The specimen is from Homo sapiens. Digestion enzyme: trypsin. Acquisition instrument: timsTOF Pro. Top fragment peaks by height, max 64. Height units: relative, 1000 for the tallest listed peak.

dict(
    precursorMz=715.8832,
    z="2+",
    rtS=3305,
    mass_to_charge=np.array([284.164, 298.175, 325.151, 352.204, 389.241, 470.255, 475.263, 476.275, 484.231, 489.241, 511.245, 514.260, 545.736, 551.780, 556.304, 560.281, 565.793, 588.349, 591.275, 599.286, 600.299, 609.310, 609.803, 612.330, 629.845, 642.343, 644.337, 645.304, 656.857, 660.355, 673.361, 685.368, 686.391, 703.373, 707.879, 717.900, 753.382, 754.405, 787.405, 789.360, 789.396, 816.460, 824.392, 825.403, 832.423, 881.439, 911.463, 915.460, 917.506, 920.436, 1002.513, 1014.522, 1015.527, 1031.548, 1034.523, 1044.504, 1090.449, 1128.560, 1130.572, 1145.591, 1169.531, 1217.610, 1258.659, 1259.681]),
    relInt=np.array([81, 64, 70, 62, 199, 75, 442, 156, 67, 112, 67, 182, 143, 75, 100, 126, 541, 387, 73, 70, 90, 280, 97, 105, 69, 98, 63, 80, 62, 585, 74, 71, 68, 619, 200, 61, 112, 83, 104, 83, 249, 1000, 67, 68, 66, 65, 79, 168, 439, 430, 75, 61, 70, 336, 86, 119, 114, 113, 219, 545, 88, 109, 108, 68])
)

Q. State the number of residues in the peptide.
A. A total of 13 residues.

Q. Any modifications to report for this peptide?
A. The answer is no.

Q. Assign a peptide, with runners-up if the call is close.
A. TALNNTLDLSNVR
Estimated probability: 99%

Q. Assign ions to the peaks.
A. y4 (475.263) | y5 (588.349) | y6 (703.373) | y7 (816.460) | y8 (917.506) | y9 (1031.548) | y10 (1145.591) | y11 (1258.659) | y11++ (629.845) | b5 (514.260) | y6-H2O (685.368) | y9-NH3 (1014.522) | y10-NH3 (1128.560) | y12-NH3++ (656.857) | b8-H2O (825.403) | y9-NH3 M+1 (1015.527)
Probable second peptide in the scan: ITSPLMEPSSIEK [z=2] - y3 (389.241) | y4 (476.275) | y6 (660.355) | y7 (789.396) | y8 (920.436) | y10 (1130.572) | y11 (1217.610)